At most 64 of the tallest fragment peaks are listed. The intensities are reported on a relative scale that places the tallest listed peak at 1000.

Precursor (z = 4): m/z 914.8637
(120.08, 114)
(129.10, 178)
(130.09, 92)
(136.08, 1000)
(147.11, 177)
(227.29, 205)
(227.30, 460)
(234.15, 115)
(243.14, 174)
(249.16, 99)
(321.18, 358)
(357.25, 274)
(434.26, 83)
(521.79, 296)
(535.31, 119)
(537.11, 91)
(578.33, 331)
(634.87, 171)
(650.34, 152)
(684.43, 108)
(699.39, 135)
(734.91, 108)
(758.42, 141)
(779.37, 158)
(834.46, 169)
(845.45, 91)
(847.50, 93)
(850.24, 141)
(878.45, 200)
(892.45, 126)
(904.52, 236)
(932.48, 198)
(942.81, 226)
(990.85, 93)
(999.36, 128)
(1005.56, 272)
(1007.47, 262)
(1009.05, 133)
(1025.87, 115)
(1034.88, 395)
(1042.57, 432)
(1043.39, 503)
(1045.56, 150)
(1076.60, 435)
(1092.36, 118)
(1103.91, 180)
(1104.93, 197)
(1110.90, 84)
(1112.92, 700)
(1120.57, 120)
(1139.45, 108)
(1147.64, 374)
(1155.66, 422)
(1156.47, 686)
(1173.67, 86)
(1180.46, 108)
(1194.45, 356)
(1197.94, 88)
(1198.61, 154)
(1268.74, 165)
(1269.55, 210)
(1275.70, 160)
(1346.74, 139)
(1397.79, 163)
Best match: unassigned
Neutral mass: 3655.426 Da

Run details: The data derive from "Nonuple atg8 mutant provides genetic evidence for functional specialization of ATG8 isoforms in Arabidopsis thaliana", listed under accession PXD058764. The specimen is from Arabidopsis thaliana. Sample conditions: strain: Col-0; material: seedlings, 7-day-old; extract: streptavidin pull-down of biotinylated proteins, on-bead trypsin digest. Digestion: trypsin. Fragmentation was carried out by HCD, with Orbitrap Exploris 480 as the instrument.